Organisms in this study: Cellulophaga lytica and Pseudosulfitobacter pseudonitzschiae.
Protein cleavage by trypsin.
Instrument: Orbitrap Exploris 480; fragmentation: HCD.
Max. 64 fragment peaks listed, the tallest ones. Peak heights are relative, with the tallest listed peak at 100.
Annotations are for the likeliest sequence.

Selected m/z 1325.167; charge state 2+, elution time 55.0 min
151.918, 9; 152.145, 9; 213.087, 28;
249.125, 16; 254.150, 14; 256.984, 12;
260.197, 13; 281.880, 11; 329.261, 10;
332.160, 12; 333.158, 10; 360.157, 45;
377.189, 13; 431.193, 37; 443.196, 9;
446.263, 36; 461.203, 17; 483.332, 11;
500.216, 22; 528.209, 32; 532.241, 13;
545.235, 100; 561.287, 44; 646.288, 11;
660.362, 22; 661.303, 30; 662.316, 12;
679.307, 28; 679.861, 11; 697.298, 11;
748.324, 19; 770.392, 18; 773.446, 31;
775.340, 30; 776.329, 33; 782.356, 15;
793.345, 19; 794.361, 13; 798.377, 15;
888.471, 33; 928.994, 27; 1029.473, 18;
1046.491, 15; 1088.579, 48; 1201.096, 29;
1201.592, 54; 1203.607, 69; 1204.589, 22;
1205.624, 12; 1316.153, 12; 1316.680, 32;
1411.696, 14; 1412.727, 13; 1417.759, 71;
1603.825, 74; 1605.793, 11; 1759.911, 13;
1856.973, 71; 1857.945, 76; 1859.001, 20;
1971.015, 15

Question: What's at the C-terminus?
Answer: Lysine, i.e. K.

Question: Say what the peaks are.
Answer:
m/z 260.197: y2 +IK
m/z 446.263: y4 +GE
m/z 561.287: y5 +D
m/z 660.362: y6 +V
m/z 773.446: y7 +L
m/z 888.471: y8 +D
m/z 1088.579: y10 +SI
m/z 1203.607: y11 +D
m/z 1316.680: y12 +I
m/z 1417.759: y13 +T
m/z 1603.825: y14 +W
m/z 1759.911: y16 +GV
m/z 1856.973: y17 +P
m/z 928.994: y17^2
m/z 1971.015: y18 +N
m/z 1201.096: y22^2
m/z 249.125: b2 +FT
m/z 461.203: b4 +PD
m/z 679.307: b6 +FA
m/z 793.345: b7 +N
m/z 1046.491: b10 +PGV
m/z 443.196: b4-H2O
m/z 661.303: b6-H2O
m/z 775.340: b7-H2O
m/z 776.329: b7-NH3
m/z 1029.473: b10-NH3
m/z 1316.153: parent-H2O^2
m/z 213.087: int PD
m/z 254.150: int PGV
m/z 333.158: int FAN
m/z 360.157: int PDF
m/z 431.193: int PDFA
m/z 545.235: int PDFAN
m/z 1201.592: y22^2 isotope

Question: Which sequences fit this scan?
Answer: FTPDFANPGVWTIDSIDLVDGEIK
Assignment confidence: 0.99